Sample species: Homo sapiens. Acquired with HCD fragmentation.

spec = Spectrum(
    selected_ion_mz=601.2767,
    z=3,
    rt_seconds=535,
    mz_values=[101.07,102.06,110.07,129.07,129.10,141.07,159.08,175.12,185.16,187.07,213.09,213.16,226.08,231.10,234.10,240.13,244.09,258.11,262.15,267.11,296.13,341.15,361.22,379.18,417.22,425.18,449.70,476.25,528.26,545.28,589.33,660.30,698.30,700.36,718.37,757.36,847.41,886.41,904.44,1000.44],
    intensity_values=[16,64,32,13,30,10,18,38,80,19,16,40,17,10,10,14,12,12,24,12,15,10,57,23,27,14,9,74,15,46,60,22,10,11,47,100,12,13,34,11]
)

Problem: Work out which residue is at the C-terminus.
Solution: Arginine, written R.

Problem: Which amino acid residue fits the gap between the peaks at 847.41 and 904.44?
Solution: The peaks are 57.03 apart, matching glycine (G) with residue mass 57.02.

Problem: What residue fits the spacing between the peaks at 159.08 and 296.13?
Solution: The match is histidine (H): gap 137.05, residue mass 137.06.

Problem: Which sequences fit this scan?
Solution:
  GTHEKDTEGEELDVSR [0.99]

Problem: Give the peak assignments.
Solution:
175.12,y1
262.15,y2
361.22,y3
476.25,y4
589.33,y5
718.37,y6
847.41,y7
904.44,y8
159.08,b2
296.13,b3
425.18,b4
449.70,b8^2
700.36,y6-H2O
141.07,b2-H2O
187.07,int(EG)
213.09,int(TE-H2O)
231.10,int(TE)
267.11,int(HE)
102.06,E immonium
110.07,H immonium

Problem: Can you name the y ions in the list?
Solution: y1, y2, y3, y4, y5, y6, y7 and y8.

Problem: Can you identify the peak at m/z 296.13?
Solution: The peak at m/z 296.13 is the ion b3, which here means the first 3 residues (GTH), charge 1+.

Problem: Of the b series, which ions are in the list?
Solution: b2, b3, b4 and b8.